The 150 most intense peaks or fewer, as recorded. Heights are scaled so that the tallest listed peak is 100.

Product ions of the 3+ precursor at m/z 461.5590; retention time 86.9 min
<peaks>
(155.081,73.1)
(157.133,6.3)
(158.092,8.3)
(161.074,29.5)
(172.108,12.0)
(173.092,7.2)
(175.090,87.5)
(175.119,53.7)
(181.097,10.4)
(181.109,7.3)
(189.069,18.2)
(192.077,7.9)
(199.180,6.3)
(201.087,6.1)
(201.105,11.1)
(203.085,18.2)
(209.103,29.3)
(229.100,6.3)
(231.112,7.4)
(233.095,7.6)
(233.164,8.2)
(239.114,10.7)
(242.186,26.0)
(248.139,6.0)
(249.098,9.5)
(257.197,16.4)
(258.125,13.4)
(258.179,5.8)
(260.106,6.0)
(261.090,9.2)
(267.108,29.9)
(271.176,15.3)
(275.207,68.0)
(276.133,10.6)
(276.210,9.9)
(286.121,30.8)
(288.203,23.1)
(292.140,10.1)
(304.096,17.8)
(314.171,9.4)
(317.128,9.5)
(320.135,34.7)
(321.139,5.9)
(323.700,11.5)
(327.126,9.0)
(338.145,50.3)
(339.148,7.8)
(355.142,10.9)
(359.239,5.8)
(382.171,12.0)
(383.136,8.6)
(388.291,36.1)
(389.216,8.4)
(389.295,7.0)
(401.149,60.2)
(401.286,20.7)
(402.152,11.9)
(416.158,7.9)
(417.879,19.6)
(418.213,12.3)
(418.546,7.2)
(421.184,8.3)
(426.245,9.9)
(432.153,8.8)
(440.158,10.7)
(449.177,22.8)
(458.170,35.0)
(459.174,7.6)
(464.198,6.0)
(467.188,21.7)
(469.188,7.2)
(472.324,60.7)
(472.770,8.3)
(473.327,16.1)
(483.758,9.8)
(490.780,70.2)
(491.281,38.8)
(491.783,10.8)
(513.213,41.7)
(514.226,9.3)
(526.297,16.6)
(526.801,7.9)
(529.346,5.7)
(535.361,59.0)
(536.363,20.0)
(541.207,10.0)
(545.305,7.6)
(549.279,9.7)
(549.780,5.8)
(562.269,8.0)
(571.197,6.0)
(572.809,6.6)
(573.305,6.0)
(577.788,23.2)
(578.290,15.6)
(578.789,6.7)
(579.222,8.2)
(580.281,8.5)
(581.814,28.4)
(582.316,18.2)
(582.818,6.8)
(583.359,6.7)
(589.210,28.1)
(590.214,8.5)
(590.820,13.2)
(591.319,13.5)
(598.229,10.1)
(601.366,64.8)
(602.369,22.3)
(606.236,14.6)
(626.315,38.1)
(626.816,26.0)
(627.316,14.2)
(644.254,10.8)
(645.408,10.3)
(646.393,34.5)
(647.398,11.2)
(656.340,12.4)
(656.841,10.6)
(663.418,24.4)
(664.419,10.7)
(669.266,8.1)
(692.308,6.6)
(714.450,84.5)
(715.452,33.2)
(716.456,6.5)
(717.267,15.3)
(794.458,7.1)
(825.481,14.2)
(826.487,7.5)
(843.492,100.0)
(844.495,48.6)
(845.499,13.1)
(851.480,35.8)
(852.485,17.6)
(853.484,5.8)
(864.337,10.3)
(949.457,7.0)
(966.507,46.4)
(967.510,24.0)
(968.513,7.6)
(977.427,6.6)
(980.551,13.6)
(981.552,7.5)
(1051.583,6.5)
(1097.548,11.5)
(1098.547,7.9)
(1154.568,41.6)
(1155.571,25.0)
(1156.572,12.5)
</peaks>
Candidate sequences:
1. MPGMDGMQFLKK, secure
Theoretical neutral mass: 1381.6556 Da; Explained intensity: 36%; Bonds covered: 10 of 11; From protein: C4-dicarboxylate transport transcriptional regulatory protein DctD (dctD-1, Q5LS76); Residues: 58-69; Measured neutral mass: 1381.655 Da; Order not shown by the fragments: none
Marked peaks:
mz,ion
275.21,y2
388.29,y3
535.36,y4
663.42,y5
794.46,y6
851.48,y7
426.25,y7++
966.51,y8
483.76,y8++
1097.55,y9
549.28,y9++
1154.57,y10
577.79,y10++
626.32,y11++
417.88,y11+++
229.10,b2
286.12,b3
589.21,b6
257.20,y2-H2O
258.18,y2-NH3
646.39,y5-NH3
323.70,y5-NH3++
389.22,y6-NH3++
571.20,b6-H2O
201.11,a2
258.13,a3
304.10,int GMD
317.13,int GMQ
401.15,int PGMD
432.15,int DGMQ
458.17,int PGMDG
464.20,int GMQF
276.21,y2 13C
389.30,y3 13C
402.15,int PGMD 13C
418.21,y11+++ 13C
418.55,y11+++ 13C2
459.17,int PGMDG 13C
536.36,y4 13C
549.78,y9++ 13C
578.29,y10++ 13C
578.79,y10++ 13C2
590.21,b6 13C
626.82,y11++ 13C
627.32,y11++ 13C2
647.40,y5-NH3 13C
664.42,y5 13C
852.49,y7 13C
853.48,y7 13C2
967.51,y8 13C
968.51,y8 13C2
1098.55,y9 13C
1155.57,y10 13C
1156.57,y10 13C2
Looks chimeric with: AMEAHEIEALIR, 3+, precursor 461.57. Ions: y1 175.12, b2 203.09, y2 288.20, y3 401.29, y4 472.32, y5 601.37, b6 669.27, y6 714.45, y7 843.49, y8 980.55, y9 1051.58

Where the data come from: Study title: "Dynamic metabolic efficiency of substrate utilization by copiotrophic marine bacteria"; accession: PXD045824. Species in the dataset: Alteromonas macleodii and Ruegeria pomeroyi DSS-3. Experimental condition: strain: DSS-3; material: cells; medium: glucose + acetate. The enzyme used for digestion was trypsin. Tandem mass spectra were obtained on Orbitrap Fusion.